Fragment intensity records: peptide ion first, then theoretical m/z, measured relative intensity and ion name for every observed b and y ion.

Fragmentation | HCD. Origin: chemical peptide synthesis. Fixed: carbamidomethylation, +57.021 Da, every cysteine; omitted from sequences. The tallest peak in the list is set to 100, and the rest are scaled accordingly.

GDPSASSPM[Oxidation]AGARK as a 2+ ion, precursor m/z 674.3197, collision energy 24
428.178 3 b5
496.253 1 y10++
515.210 2 b6
588.296 100 y12++
602.242 3 b7
746.398 6 y7
833.430 3 y8
920.462 6 y9
991.499 2 y10
1078.531 1 y11

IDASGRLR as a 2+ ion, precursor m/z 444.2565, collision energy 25
175.119 8 y1
229.118 8 b2
300.155 1 b3
330.201 100 y6++
387.187 3 b4
387.714 6 y7++
501.326 1 y4
588.358 1 y5
600.310 1 b6
659.395 4 y6
713.394 3 b7
774.422 4 y7

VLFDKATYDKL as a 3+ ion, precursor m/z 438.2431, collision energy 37
132.102 35 y1
213.160 39 b2
260.197 100 y2
375.224 44 y3
419.737 16 y7++
477.251 11 y8++
538.287 32 y4
550.785 16 y9++
639.335 37 y5
710.372 44 y6
838.467 27 y7
953.494 27 y8
1100.562 6 y9

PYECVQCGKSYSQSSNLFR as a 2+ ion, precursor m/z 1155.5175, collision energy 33
175.119 41 y1
261.123 34 b2
390.166 66 b3
550.197 69 b4
649.265 17 b5
723.378 31 y6
777.324 17 b6
851.437 10 y7
938.469 45 y8
960.938 14 y16++
1025.459 17 y17++
1101.532 17 y9
1106.991 14 y18++
1188.564 100 y10
1316.659 17 y11
1373.681 38 y12
1533.711 17 y13

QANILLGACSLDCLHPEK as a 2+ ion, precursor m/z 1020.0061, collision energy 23
373.208 18 y3
653.398 6 b6
1011.493 100 y8
1386.614 18 y12

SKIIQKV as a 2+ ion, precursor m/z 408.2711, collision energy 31
118.086 26 y1
216.134 100 b2
246.181 95 y2
329.218 47 b3
364.755 13 y6++
374.240 30 y3
442.302 25 b4
487.324 39 y4
600.408 55 y5

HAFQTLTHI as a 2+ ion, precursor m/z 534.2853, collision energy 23
132.102 2 y1
209.103 83 b2
269.161 42 y2
356.172 9 b3
370.208 18 y3
468.738 100 b8++
483.293 4 y4
484.230 7 b4
584.340 9 y5
698.362 11 b6
712.399 10 y6
799.410 33 b7
859.467 72 y7
930.504 32 y8
936.469 3 b8

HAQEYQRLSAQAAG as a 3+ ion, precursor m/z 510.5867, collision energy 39
147.076 33 y2
209.103 100 b2
337.162 7 b3
457.217 19 b7++
466.204 10 b4
513.759 5 b8++
557.275 41 b9++
592.794 33 b10++
656.823 41 b11++
692.342 7 b12++
1064.548 9 y10
1184.581 9 b10